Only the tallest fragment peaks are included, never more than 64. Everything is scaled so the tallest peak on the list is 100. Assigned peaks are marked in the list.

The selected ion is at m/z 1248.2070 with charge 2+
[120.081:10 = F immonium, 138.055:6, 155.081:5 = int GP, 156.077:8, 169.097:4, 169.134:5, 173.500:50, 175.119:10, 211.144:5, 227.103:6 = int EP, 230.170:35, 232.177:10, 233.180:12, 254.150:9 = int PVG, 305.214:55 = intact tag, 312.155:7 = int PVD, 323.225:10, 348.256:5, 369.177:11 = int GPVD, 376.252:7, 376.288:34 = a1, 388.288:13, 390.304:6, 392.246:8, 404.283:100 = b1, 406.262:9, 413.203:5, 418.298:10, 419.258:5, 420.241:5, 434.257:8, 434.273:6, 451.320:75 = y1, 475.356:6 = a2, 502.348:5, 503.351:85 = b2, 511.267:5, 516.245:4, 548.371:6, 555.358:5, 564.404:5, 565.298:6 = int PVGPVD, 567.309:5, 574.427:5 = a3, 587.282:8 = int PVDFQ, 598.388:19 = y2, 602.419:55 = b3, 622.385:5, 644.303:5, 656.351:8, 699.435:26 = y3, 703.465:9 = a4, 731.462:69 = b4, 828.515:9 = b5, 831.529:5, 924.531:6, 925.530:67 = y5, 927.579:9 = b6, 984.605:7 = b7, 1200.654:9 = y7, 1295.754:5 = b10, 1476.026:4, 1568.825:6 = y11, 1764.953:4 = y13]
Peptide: [TMTpro]-VVVEPVGPVDFQPETFK[TMTpro]
Match confidence: 99%
Modified residues: a TMTpro tag on the N-terminus and a TMTpro tag on K17
Elemental formula: C105[13C]14H185N21[15N]4O32
Error: +1.0 ppm
Bond coverage: 12 of 16
Protein: Large ribosomal subunit protein mL37 (Mrpl37, Q6AXT0)
Organism: Rattus norvegicus

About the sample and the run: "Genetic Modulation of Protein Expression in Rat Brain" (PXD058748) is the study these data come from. The sample derives from Rattus norvegicus. Conditions of this sample: material: whole brain. Protease: trypsin. Instrument: Orbitrap Fusion (fragmentation by HCD).